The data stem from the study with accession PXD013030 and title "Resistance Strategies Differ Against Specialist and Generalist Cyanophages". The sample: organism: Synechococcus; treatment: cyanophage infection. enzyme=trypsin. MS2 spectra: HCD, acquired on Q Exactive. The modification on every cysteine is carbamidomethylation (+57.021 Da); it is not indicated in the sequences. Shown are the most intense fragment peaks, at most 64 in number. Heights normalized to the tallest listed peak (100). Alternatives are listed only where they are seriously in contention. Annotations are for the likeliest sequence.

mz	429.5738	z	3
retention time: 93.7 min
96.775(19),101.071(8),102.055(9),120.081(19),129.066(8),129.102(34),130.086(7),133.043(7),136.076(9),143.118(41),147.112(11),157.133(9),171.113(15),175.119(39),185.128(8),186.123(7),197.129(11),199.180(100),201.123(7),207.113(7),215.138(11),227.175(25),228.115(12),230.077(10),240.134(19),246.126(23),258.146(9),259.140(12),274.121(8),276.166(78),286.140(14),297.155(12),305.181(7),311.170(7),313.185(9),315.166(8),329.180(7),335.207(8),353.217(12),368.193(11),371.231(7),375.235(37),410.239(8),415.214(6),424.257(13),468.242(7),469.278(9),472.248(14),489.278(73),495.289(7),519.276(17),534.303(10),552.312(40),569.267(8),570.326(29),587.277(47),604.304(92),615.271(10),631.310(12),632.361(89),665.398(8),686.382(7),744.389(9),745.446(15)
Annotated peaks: 604.304 [y5] | 276.166 [y2] | 489.278 [y4] | 587.277 [y5-17] | 143.118 [internal GL-28] | 552.312 [b6-18] | 175.119 [y1] | 375.235 [y3] | 570.326 [b6] | 240.134 [b2-18] | 171.113 [internal GL] | 286.140 [internal GLD] | 472.248 [y4-17] | 424.257 [b4-18] | 353.217 [b3-18] | 297.155 [internal NVT-18] | 259.140 [y2-17] | 230.077 [internal DN] | 313.185 [internal LAAG] | 157.133 [internal LA-28] | 258.146 [b2] | 102.055 [a1] | 129.066 [internal AG] | 665.398 [b7-18] | 315.166 [internal NVT] | 101.071 [internal AG-28] | 185.128 [internal LA] | 495.289 [b5-18] | 371.231 [b3] | 201.123 [internal VT]
Putative peptide: EKLAAGLDNVTR 99%
Mods: none | Formula: C54H95N17O19 | Observed mass: 1285.700 Da | Cleavage: one end was not made by the enzyme | Stretches of unproven order: E1-K2, A4-G6